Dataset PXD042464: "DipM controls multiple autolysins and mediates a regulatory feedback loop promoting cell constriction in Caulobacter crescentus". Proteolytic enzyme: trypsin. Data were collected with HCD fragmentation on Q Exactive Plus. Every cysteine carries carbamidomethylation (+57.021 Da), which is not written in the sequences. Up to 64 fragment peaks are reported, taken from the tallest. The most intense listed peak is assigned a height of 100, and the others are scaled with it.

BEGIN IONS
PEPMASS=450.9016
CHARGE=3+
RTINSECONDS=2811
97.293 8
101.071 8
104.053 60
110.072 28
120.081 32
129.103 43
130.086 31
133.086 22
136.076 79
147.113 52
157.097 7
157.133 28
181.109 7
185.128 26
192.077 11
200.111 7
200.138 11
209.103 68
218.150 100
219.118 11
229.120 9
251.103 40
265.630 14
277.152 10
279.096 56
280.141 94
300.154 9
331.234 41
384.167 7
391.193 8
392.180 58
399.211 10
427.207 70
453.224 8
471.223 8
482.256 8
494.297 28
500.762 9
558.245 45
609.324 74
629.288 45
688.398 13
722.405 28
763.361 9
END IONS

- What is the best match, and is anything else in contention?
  {"AHAFMALDYLAK": "99%"}

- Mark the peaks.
  147.113 -> y1 +K, 218.150 -> y2 +A, 331.234 -> y3 +L, 494.297 -> y4 +Y, 609.324 -> y5 +D, 722.405 -> y6 +L, 209.103 -> b2 +AH, 280.141 -> b3 +A, 427.207 -> b4 +F, 558.245 -> b5 +M, 629.288 -> b6 +A, 129.103 -> y1-H2O, 130.086 -> y1-NH3, 200.138 -> y2-H2O, 181.109 -> a2, 399.211 -> a4, 157.133 -> int AL-CO, 185.128 -> int AL, 229.120 -> int LD, 251.103 -> int DY-CO, 279.096 -> int DY, 300.154 -> int ALD, 392.180 -> int LDY, 104.053 -> immonium M, 110.072 -> immonium H, 120.081 -> immonium F, 136.076 -> immonium Y

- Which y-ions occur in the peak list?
  y1, y2, y3, y4, y5 and y6.

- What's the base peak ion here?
  That peak, m/z 218.150, is y2: the last 2 residues (AK), charge 1+.

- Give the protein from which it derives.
  N-acyl-L-amino acid amidohydrolase (CCNA_02540, A0A0H3C9C6), residues 420 to 431.